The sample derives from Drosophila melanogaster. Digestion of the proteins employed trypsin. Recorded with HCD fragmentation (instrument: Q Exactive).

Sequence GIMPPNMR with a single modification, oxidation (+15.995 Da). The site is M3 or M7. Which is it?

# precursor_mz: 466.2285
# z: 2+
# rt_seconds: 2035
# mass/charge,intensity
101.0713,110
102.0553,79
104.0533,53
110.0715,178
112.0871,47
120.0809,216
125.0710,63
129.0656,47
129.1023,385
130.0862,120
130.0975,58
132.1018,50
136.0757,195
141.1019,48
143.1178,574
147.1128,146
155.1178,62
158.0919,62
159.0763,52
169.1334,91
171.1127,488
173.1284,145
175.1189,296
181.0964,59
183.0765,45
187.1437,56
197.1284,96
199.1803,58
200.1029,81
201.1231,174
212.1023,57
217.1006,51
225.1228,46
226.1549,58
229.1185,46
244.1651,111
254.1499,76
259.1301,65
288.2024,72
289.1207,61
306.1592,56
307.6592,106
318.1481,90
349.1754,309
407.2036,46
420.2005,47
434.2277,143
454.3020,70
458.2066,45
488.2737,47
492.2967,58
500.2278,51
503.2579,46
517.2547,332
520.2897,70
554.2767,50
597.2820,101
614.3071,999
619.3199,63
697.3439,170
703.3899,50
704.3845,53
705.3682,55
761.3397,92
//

Localized to M3: GIM[Oxidation]PPNMR. The signal assigned to y5^2 at 307.6592, y4 at 517.2547 and y5 at 614.3071 is compatible with M3 and not with M7.

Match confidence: 0.99
Fragment assignments:
104.0533	imm. M
112.0871	imm. R-NH3
143.1178	a2
158.0919	y1-NH3
171.1127	b2
175.1189	y1
212.1023	int. PN
254.1499	b3-CH4SO
259.1301	y4^2
306.1592	y2
307.6592	y5^2
318.1481	b3
420.2005	y3
434.2277	prec-CH4SO^2
500.2278	y4-NH3
517.2547	y4
597.2820	y5-NH3
614.3071	y5
697.3439	y6-CH4SO
761.3397	y6